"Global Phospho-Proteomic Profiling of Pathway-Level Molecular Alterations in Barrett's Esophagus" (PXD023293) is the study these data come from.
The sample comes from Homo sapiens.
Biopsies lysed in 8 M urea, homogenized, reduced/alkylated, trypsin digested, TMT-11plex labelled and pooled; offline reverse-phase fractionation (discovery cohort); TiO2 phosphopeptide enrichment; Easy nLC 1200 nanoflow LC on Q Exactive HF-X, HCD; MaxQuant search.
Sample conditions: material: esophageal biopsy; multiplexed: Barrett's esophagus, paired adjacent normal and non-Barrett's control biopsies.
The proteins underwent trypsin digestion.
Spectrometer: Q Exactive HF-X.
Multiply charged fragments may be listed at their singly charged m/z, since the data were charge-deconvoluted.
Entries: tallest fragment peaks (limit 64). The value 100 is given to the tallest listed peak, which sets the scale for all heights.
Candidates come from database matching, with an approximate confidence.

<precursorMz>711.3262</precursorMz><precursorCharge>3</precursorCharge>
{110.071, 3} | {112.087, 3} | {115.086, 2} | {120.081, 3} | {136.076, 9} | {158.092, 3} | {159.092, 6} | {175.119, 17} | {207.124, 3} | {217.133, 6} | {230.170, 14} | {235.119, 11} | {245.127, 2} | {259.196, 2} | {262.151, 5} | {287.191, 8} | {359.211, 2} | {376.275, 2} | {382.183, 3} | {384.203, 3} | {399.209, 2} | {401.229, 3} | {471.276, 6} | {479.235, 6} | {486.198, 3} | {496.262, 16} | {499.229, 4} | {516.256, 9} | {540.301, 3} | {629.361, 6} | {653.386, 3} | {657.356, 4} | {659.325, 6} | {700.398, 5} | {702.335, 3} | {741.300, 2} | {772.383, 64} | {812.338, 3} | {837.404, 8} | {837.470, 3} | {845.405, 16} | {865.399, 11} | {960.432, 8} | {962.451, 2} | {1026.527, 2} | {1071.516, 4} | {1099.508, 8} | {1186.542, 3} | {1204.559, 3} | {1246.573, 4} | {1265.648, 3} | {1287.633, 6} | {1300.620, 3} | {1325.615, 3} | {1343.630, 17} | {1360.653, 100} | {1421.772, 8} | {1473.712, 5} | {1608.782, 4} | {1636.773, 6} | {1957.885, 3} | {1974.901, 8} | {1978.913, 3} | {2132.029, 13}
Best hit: (+229.16)-YFLQGMGYMASSC(+57.02)MTR
Estimated probability: 0.90
Mods: a TMT 6/10/11-plex tag on the N-terminus and carbamidomethylation on C13
Theoretical neutral mass: 2130.9562 Da
Mass error: +0.3 ppm
Protein: Protein NDRG2 (NDRG2, Q9UN36)
Protein positions: 309-324
Protein's organism: Homo sapiens
Measured neutral mass: 2130.957 Da
What each peak is: y1 175.119; y6 741.300; y7 812.338; b2 540.301; b3 653.386; b7 1026.527; y1-NH3 158.092; Imm-R-NH3 112.087; Imm-F 120.081; Imm-Y 136.076; tag ion 230.170